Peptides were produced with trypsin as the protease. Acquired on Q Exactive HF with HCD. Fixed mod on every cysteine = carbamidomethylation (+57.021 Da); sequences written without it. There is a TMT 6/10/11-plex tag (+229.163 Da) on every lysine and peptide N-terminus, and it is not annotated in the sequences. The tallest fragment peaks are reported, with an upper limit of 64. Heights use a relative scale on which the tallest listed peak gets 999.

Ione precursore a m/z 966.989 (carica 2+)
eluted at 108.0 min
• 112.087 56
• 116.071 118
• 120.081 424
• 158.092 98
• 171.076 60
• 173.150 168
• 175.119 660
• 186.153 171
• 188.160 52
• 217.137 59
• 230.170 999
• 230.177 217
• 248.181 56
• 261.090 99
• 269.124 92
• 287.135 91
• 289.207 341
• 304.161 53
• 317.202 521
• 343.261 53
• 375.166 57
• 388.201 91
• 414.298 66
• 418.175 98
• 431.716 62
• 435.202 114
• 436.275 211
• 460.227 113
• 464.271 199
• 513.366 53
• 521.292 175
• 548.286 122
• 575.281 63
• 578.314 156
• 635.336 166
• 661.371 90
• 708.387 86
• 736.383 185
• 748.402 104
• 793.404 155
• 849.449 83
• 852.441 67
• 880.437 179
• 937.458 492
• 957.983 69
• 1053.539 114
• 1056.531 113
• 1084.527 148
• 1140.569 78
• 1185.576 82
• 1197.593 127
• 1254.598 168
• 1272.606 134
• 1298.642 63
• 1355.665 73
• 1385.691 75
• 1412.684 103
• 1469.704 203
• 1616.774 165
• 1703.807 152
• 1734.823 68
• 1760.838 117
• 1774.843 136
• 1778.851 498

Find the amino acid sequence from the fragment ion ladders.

The neutral mass calculated from the precursor m/z 966.989 and charge 2+ is 1931.963 Da.

Starting from water plus a proton (19.018), the y series reads from the C-terminus:
y1 175.119: +156.101 = R
y2 304.161: +129.042 = E
y3 435.202: +131.041 = M
y4 548.286: +113.084 = L/I
y5 661.371: +113.085 = L/I
y6 748.402: +87.031 = S
y7 849.449: +101.047 = T
y9 1053.539: +204.090 = maybe F + G; order not shown
y10 1140.569: +87.030 = S
y11 1197.593: +57.024 = G
y12 1298.642: +101.049 = T
y13 1355.665: +57.023 = G
y14 1412.684: +57.019 = G
y15 1469.704: +57.020 = G
y16 1616.774: +147.070 = F
How far from the last y ion to MH+? 316.20 = S with the terminal +229.16

b ladder, starting at 1.007 for a proton, read from the N-terminus:
b1 317.202: +316.195 = S with the terminal +229.16
b2 464.271: +147.069 = F
b3 521.292: +57.021 = G
b4 578.314: +57.022 = G
b5 635.336: +57.022 = G
b6 736.383: +101.047 = T
b7 793.404: +57.021 = G
b8 880.437: +87.033 = S
b9 937.458: +57.021 = G
b10 1084.527: +147.069 = F
b11 1185.576: +101.049 = T
b12 1272.606: +87.030 = S
b13 1385.691: +113.085 = L/I

Match = SFGGGTGSGFTSLLMER, mass (calc.) = 1931.961 Da. The mass differences alone cannot distinguish L from I.

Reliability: 0.99
Assigned peaks: {"230.170": "intact tag", "175.119": "y1", "317.202": "b1", "937.458": "b9", "120.081": "immonium F", "289.207": "a1", "436.275": "a2", "1469.704": "y15", "464.271": "b2", "736.383": "b6", "880.437": "b8", "521.292": "b3", "1254.598": "b12-H2O", "635.336": "b5", "1616.774": "y16", "578.314": "b4", "793.404": "b7", "1084.527": "b10", "1272.606": "b12", "1197.593": "y11", "548.286": "y4", "435.202": "y3", "1053.539": "y9", "1056.531": "a10", "748.402": "y6", "1412.684": "y14", "261.090": "int. ME", "418.175": "y3-NH3", "158.092": "y1-NH3", "287.135": "y2-NH3", "661.371": "y5", "708.387": "a6", "849.449": "y7", "1185.576": "b11", "1140.569": "y10", "1385.691": "b13", "1355.665": "y13", "957.983": "precursor-H2O 2+", "852.441": "a8", "1298.642": "y12", "112.087": "immonium R-NH3", "304.161": "y2"}